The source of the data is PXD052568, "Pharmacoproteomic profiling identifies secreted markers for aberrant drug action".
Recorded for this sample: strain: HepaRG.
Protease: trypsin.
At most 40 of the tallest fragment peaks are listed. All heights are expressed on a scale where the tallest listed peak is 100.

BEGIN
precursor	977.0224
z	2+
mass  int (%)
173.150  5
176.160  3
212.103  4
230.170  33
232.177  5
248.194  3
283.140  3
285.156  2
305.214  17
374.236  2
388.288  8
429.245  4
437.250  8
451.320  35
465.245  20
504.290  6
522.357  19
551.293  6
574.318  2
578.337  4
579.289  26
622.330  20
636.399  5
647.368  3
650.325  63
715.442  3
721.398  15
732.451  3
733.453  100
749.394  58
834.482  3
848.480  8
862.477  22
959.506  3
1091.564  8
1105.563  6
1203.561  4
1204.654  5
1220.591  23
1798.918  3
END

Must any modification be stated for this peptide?
Yes, namely a TMTpro tag on the N-terminus, carbamidomethylation on C1 and a TMTpro tag on K12.

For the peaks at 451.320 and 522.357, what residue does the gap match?
The residue mass of alanine (A) is 71.037, which matches the gap of 71.037.

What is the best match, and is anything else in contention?
[+304.2071]-C[+57.0215]NAVINEDPNAK[+304.2071] [very high, 99%]

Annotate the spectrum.
int(PN) (212.103), int(PNA) (283.140), int(NAV) (285.156), intact tag (305.214), a1 (437.250), y1 (451.320), b1 (465.245), y2 (522.357), a2 (551.293), b2 (579.289), a3 (622.330), y3 (636.399), b3 (650.325), y4-H2O (715.442), a4 (721.398), y4 (733.453), b4 (749.394), a5 (834.482), y5 (848.480), b5 (862.477), y7 (1091.564), b7 (1105.563), b8-NH3 (1203.561), y8 (1204.654), b8 (1220.591)

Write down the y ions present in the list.
y1, y2, y3, y4, y5, y7 and y8.

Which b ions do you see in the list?
b1, b2, b3, b4, b5, b7 and b8.

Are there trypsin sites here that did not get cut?
No site was missed.